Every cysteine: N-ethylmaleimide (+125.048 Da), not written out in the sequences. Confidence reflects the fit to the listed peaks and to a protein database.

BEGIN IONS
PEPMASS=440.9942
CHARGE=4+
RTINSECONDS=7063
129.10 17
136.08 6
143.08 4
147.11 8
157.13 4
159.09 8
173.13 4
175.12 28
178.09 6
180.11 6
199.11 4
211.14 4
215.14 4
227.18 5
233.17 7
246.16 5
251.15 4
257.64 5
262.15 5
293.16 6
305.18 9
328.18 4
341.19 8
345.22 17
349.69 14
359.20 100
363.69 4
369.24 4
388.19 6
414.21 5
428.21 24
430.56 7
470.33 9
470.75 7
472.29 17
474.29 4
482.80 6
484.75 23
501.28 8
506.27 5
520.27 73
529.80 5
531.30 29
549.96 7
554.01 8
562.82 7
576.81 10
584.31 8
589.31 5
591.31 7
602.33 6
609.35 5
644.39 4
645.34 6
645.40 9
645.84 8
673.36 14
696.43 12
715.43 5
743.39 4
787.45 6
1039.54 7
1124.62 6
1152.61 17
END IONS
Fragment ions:
y1 175.12
y3(2+) 180.11
internal IP 211.14
internal IH 251.15
y2 262.15
y5(2+) 305.18
y3-18 341.19
y3 359.20
b6(2+) 363.69
b7(2+) 428.21
b11(3+) 430.56
y4 472.29
b4 474.29
b8(2+) 484.75
b9(2+) 520.27
y14(3+) 549.96
b10(2+) 576.81
b5 589.31
y5 609.35
b11(2+) 645.34
b11(2+) isotope 645.84
b9 1039.54
a10 1124.62
b10 1152.61
Call: IGRFDHEIAIHIPSR [0.99]
Mods: none
Elemental formula: C79H125N25O21
Calculated monoisotopic mass: 1759.9482 Da
Mass error: -0.3 ppm
Bonds covered: 12 of 14
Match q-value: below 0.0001
From protein: Smallminded, isoform A (smid, Q9VS62)
Taxon: Drosophila melanogaster
Order not fixed by the main ion series: G2-F4
Apparently also in the isolation window: RSSGITAIWVAR, charge 3, m/z 439.59; its peaks: y2 246.16, y3 345.22, b4 388.19, b5 501.28, y4 531.30, b6 602.33, y5 644.39, b7 673.36, y6 715.43

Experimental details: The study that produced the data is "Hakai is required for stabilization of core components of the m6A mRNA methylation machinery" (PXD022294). The sample comes from Drosophila melanogaster. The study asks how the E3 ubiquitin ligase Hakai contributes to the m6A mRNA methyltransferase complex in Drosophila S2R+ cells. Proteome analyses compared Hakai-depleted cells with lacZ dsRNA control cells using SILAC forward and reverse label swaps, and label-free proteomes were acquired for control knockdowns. Sample details: strain: S2R+; material: cells; genotype: control knockdown (lacZ dsRNA). The digest was prepared with trypsin. Mass spectrometer: Q Exactive Plus. Fragmentation method: HCD.